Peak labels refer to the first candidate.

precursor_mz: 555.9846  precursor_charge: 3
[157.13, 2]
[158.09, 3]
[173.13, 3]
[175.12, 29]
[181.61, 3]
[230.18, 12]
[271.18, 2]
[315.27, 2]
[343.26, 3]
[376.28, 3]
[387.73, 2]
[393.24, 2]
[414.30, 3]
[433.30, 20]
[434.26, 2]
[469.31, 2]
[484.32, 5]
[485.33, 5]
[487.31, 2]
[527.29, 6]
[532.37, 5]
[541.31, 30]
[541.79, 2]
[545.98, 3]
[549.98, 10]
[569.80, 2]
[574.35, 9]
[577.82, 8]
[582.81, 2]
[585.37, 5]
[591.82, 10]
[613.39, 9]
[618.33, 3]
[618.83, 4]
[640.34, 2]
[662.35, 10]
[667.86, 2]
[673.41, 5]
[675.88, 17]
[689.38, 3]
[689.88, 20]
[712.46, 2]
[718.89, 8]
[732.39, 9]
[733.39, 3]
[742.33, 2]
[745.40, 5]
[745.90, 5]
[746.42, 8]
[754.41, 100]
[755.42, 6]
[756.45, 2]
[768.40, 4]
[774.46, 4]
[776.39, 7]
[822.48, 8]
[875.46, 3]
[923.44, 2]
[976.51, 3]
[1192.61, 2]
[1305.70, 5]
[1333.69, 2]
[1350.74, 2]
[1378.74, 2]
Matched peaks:
mz,ion
175.12,y1
484.32,y4
585.37,y5
618.83,y12++
662.35,y13++
343.26,b1
487.31,b3
574.35,b4
673.41,b5
774.46,b6
1378.74,b12
158.09,y1-NH3
271.18,y2-NH3
776.39,y7-NH3
875.46,y8-NH3
976.51,y9-NH3
1305.70,y13-H2O
756.45,b6-H2O
315.27,a1
1350.74,a12
549.98,precursor-H2O+++
Best hit: (+229.16)-LSGSVTVGETPVIR with a sodium ion in place of a proton (+21.982 Da); the site is not settled
Posterior probability: 0.90
Could also be: -
Organism: Escherichia coli
Neutral mass: 1664.932 Da

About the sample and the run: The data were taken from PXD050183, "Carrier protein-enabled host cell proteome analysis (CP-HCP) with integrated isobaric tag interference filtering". Sample organism: Escherichia coli. Sample conditions: strain: DH5-alpha; material: cell lysate digest; medium: LB broth. The sample was digested using trypsin. Tandem mass spectra were obtained on Orbitrap Fusion by means of HCD fragmentation.